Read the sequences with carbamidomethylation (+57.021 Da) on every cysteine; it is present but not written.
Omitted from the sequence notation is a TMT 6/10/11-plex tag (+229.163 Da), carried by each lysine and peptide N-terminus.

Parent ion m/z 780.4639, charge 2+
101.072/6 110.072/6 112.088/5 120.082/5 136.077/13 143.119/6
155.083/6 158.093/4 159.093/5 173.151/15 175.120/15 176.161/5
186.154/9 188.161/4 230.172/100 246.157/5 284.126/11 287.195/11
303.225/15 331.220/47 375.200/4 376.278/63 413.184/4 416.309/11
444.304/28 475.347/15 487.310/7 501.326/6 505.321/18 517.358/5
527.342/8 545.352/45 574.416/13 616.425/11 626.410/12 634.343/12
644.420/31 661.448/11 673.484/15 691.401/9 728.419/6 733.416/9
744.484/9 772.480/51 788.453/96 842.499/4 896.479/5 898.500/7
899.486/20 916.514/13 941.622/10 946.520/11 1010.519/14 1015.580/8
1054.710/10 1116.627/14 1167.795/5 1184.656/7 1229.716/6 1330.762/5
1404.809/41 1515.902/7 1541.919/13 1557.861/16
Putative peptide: TITVQPWEK
Confidence: very strong
Other candidates: none found
Chemical formula: C67[13C]8H120N14[15N]2O19; Calculated mass: 1558.9125 Da; Precursor error: +0.5 ppm; Cleavages seen: 8 of 8
Annotation:
  230.17 whole tag
  788.45 y4
  376.28 y1
  772.48 b5
  331.22 b1
  545.35 b3
  644.42 b4
  444.30 b2
  899.49 y5-NH3
  505.32 y2
  303.23 a1
  1116.63 y7
  916.51 y5
  626.41 b4-H2O
  416.31 a2
  616.43 a4
  691.40 y3
  744.48 a5
  1015.58 y6
  527.34 b3-H2O
  487.31 y2-H2O
  898.50 y5-H2O
  1184.66 b8
  1229.72 y8
  101.07 Imm-Q
  517.36 a3
  159.09 Imm-W
  413.18 internal PWE

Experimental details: The sample was taken from Cupriavidus necator H16. The proteins had been digested by trypsin. Instrument for these spectra: Q Exactive. Fragment peaks have been charge-reduced to 1+ wherever their charge could be determined.